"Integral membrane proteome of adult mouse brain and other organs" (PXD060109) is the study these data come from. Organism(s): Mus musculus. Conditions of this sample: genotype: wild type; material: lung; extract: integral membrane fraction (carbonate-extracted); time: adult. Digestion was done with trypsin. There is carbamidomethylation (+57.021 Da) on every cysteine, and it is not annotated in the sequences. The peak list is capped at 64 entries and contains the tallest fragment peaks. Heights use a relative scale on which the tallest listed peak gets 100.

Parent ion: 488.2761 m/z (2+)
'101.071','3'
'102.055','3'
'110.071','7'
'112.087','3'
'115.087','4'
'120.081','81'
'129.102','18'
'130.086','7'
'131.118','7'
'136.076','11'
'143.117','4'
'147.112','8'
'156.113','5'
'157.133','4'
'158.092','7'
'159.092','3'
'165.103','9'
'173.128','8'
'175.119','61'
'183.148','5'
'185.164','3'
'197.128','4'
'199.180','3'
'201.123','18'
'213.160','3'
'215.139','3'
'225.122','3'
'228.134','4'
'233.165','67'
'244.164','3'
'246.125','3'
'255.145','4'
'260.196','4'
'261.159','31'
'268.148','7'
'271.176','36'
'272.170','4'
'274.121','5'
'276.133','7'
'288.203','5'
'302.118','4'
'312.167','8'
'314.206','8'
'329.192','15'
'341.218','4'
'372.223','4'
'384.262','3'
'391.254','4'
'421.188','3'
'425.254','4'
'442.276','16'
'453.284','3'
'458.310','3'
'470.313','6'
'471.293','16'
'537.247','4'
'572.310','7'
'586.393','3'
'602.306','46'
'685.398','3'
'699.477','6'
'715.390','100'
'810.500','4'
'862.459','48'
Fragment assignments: y(1) (175.119), y(2) (272.170), y(3) (329.192), y(4) (442.276), y(5) (602.306), y(6) (715.390), y(7) (862.459), b(2) (261.159), y(1)-NH3 (158.092), y(2)-NH3 (255.145), y(3)-NH3 (312.167), y(4)-NH3 (425.254), a(2) (233.165), internal LC-CO (246.125), internal LC (274.121), internal FLC (421.188), imm R-NH3 (112.087), imm F (120.081)
Peptide: IFLCLGPR
ID confidence: confident
Modified residues: only the fixed ones; Error: +0.5 ppm; Explained intensity: 64%; Source protein: Solute carrier family 12 member 9 (Slc12a9, Q99MR3); Residues: 768-775; Measured neutral mass: 974.538 Da